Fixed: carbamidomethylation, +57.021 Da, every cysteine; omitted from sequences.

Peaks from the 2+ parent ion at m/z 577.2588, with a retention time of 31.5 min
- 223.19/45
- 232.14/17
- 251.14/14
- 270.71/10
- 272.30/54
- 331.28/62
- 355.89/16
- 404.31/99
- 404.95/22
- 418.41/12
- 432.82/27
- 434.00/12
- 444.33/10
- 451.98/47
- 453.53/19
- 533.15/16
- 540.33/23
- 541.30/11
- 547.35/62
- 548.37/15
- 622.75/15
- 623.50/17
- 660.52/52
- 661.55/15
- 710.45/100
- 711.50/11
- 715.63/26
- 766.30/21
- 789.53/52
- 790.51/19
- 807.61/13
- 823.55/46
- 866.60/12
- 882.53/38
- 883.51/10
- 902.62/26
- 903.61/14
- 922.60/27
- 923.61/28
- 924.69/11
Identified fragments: b2 at 232.14, y2 at 272.30, b3 at 331.28, y5++ at 355.89, b4 at 444.33, y4 at 547.35, y4 isotope at 548.37, y5 at 710.45, y5 isotope at 711.50, y6 at 823.55, b7 at 882.53, b7 isotope at 883.51, y7 at 922.60
Sequences that fit:
#1 CAVLYCDPR (0.99)
Modifications: only the fixed ones
Theoretical neutral mass: 1152.5056 Da
Error: -2.2 ppm
Explained intensity: 41%
Backbone bonds with an ion: 5 of 8
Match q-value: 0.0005
Precursor neutral mass: 1152.503 Da
Order taken from the database: C1-A2, C6-D7, P8-R9

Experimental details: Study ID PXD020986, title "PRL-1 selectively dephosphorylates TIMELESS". The origin of the sample is Drosophila melanogaster. Cleavage enzyme: trypsin. Data were collected with CID fragmentation on LTQ Orbitrap Elite. Fragment masses are of low resolution, good to about 0.5 m/z.